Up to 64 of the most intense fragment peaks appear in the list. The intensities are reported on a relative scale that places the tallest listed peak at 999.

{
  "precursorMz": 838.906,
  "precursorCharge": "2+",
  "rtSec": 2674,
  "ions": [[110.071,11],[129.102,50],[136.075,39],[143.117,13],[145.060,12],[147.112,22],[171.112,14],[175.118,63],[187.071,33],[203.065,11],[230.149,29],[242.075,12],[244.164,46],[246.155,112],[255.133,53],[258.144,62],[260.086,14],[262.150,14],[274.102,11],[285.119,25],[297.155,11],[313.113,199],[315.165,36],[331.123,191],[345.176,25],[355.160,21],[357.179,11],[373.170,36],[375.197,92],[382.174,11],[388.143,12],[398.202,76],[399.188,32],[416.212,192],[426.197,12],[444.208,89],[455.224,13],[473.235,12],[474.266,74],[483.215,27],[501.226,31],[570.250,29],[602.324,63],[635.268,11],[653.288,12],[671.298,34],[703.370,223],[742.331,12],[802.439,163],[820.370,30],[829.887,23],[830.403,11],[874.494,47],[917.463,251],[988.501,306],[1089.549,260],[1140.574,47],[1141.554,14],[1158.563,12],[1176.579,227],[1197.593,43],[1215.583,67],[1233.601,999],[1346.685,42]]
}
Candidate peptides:
  ADSGIGSTADVTQVEAR | very high
Modifications: none; Molecular formula: C67H113N21O29; Theoretical neutral mass: 1675.8013 Da; Share of listed intensity explained: 84%; Protein: Agglutination protein (VC_1621, Q9KRL6); Neutral mass: 1675.797 Da
Matched peaks: y1 +R (175.118), y2 +A (246.155), y3 +E (375.197), y4 +V (474.266), y5 +Q (602.324), y6 +T (703.370), y7 +V (802.439), y8 +D (917.463), y9 +A (988.501), y10 +T (1089.549), y11 +S (1176.579), y12 +G (1233.601), y13 +I (1346.685), b2 +AD (187.071), b3 +S (274.102), b4 +G (331.123), b5 +I (444.208), b6 +G (501.226), y11-18 (1158.563), y12-18 (1215.583), b4-18 (313.113), b5-18 (426.197), b6-18 (483.215), b7-18 (570.250), b8-18 (671.298), b9-18 (742.331), a5 (416.212), a6 (473.235), int GI-28 (143.117), int SG (145.060), int GI (171.112), int DS (203.065), int DSG-18 (242.075), int SGI (258.144), int DSG (260.086), int SGIG (315.165), int DSGI (373.170)

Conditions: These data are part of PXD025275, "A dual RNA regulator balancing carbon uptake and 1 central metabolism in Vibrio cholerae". The sample was taken from Vibrio cholerae O1 biovar El Tor str. N16961. Proteins were subjected to digestion with trypsin. Precursors were fragmented using HCD; instrument: Q Exactive Plus.